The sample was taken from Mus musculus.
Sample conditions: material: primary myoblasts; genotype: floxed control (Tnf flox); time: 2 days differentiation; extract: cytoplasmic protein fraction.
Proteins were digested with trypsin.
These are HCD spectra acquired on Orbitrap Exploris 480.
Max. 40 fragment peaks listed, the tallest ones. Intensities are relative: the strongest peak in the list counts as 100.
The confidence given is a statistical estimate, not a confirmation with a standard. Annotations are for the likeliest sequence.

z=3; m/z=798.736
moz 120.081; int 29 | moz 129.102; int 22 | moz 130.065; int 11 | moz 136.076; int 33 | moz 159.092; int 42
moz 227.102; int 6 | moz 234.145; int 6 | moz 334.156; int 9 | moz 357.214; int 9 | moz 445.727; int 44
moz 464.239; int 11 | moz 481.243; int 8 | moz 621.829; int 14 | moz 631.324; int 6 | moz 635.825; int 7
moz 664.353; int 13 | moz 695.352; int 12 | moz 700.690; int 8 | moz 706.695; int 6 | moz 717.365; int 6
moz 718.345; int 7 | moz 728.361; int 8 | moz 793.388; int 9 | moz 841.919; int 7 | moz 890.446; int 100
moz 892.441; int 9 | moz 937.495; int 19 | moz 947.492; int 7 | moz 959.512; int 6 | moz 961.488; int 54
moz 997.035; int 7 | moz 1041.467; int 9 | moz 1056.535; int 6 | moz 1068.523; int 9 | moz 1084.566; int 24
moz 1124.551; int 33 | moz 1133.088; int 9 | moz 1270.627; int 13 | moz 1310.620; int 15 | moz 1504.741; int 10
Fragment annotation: 234.145 y(2); 464.239 y(4); 664.353 y(6); 793.388 y(7); 890.446 y(8); 445.727 y(8)++; 961.488 y(9); 481.243 y(9)++; 1124.551 y(10); 1310.620 y(11); 357.214 b(3); 937.495 b(9); 1084.566 b(10); 1270.627 b(11); 635.825 b(11)++; 717.365 b(12)++; 1504.741 b(13); 129.102 y(1)-H2O; 227.102 int. EP; 334.156 int. FW; 120.081 Imm-F; 136.076 Imm-Y; 159.092 Imm-W
Ranked matches:
1. VKEPGESPIFWYAPESLTESK: 99%
Chemical formula: C111H164N24O35 | Explained intensity: 79% | Organism: Mus musculus | Order taken from the database: V1-E3, P4-I9, S16-L17, T18-E19, S20-K21